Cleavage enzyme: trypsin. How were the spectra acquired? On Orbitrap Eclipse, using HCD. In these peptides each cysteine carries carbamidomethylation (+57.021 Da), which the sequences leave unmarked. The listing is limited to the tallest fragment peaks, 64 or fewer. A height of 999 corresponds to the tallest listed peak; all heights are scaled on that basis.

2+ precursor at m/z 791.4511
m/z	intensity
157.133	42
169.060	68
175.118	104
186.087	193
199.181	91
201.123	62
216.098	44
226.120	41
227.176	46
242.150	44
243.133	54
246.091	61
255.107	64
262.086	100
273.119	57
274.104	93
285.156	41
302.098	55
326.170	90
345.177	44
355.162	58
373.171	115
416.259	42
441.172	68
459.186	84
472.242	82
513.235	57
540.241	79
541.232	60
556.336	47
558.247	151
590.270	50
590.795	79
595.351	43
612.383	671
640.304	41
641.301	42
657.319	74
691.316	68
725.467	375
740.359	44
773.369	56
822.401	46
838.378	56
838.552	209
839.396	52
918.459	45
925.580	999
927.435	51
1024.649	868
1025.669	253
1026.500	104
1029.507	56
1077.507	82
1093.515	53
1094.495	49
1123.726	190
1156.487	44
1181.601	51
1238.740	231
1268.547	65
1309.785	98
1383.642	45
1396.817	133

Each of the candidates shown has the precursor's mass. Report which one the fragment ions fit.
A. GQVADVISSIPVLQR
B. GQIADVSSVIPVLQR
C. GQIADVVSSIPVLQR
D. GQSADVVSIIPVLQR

Answer: D

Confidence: 0.99
Annotated peaks: 175.118 (y1), 416.259 (y3), 612.383 (y5), 725.467 (y6), 838.552 (y7), 925.580 (y8), 1024.649 (y9), 1123.726 (y10), 1238.740 (y11), 1309.785 (y12), 1396.817 (y13), 186.087 (b2), 273.119 (b3), 459.186 (b5), 558.247 (b6), 657.319 (b7), 595.351 (y5-17), 169.060 (b2-17), 255.107 (b3-18), 441.172 (b5-18), 540.241 (b6-18), 541.232 (b6-17), 199.181 (internal-II-28), 201.123 (internal-SI), 216.098 (internal-QS), 227.176 (internal-II), 242.150 (internal-LQ), 274.104 (internal-SAD), 373.171 (internal-SADV)